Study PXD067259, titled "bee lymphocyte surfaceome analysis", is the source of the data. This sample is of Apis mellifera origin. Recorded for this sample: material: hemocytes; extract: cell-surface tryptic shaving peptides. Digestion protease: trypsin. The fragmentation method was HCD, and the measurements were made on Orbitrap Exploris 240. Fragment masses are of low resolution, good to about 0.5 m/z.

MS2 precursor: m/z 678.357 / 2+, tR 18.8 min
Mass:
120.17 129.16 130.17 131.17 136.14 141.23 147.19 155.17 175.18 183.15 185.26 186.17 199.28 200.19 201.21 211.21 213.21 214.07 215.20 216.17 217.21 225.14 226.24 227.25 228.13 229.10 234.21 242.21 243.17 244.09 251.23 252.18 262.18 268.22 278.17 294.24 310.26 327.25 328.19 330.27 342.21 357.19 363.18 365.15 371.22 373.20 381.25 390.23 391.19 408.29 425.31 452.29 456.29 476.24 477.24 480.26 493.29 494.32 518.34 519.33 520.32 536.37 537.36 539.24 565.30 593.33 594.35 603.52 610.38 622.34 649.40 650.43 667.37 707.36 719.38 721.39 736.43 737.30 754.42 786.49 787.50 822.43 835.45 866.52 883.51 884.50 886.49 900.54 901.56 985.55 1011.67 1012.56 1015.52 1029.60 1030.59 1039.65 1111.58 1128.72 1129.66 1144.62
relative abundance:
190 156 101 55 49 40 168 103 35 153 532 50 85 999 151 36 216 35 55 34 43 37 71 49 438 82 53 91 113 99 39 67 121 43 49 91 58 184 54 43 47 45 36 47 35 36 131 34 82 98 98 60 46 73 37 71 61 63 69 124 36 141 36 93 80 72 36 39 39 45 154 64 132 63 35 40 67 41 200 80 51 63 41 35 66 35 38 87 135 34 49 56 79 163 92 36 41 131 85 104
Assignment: NLVENHIQNFK (prob. 99%)
Monoisotopic mass: 1354.6993 Da | Intensity explained: 44% | Backbone bonds with an ion: 9 of 10 | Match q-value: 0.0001 | Protein: Dolichyl-diphosphooligosaccharide--protein glycosyltransferase subunit 1 (Rpn1, A0A7M6UGK8) | Position in protein: 414-424 | Neutral mass: 1354.699 Da
Fragment annotation:
147.19	y(1)
294.24	y(2)
408.29	y(3)
536.37	y(4)
649.40	y(5)
786.49	y(6)
900.54	y(7)
1029.60	y(8)
1128.72	y(9)
228.13	b(2)
327.25	b(3)
456.29	b(4)
707.36	b(6)
129.16	y(1)-H2O
391.19	y(3)-NH3
518.34	y(4)-H2O
519.33	y(4)-NH3
883.51	y(7)-NH3
1012.56	y(8)-NH3
1111.58	y(9)-NH3
211.21	b(2)-NH3
310.26	b(3)-NH3
200.19	a(2)
120.17	imm F
520.32	y(4)-NH3 iso1
537.36	y(4) iso1
650.43	y(5) iso1
787.50	y(6) iso1
884.50	y(7)-NH3 iso1
1030.59	y(8) iso1
1129.66	y(9) iso1